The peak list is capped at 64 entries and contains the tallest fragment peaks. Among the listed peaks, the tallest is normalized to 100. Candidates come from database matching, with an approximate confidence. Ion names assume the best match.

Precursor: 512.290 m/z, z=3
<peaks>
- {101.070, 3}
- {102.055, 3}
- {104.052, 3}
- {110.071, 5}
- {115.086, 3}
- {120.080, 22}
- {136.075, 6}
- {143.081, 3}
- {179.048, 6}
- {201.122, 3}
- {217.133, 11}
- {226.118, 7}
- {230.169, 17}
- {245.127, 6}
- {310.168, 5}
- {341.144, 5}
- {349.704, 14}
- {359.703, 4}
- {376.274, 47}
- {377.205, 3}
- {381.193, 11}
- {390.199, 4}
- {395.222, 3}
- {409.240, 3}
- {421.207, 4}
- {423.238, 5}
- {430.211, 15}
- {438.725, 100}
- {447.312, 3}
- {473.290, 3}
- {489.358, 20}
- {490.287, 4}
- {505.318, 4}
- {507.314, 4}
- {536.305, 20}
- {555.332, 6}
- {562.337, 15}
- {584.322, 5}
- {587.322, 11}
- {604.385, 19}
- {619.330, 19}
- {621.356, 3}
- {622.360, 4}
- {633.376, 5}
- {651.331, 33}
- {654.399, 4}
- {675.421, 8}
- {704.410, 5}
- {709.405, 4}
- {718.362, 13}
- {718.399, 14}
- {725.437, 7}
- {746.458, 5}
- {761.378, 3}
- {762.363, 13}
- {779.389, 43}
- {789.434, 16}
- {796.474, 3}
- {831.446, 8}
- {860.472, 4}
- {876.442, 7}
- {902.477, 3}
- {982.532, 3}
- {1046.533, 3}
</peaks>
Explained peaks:
mz,ion
376.274,y_1
505.318,y_2
562.337,y_3
633.376,y_4
704.410,y_5
587.322,b_3
718.362,b_4
831.446,b_5
902.477,b_6
102.055,imm. E
104.052,imm. M
230.169,intact tag
Match: (tmt)-VEEMLAAGEK(tmt)
Estimated probability: 99%
Elemental formula: C61[13C]8H117N13[15N]2O21S | Matched intensity: 20% | Bond coverage: 7 of 9 | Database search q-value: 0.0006 | Source protein: DUF4592 domain-containing protein (CRACD, A0ABI7VY43) | Location: 653-662 | Measured neutral mass: 1533.848 Da
Likely interfering peptide: (tmt)-M(ox)LEVAAADIK(tmt), charge 3, m/z 512.30; its peaks: y_2 489.358, b_2 490.287, y_3 604.385, b_3 619.330, y_4 675.421, b_4 718.399, y_5 746.458, b_5 789.434, b_6 860.472, b_8 1046.533

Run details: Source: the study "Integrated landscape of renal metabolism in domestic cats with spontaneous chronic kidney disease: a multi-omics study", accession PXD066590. Sample species: Felis catus. Sample conditions: material: kidney cortex. Protein cleavage by trypsin. Spectra were acquired on Orbitrap Fusion Lumos.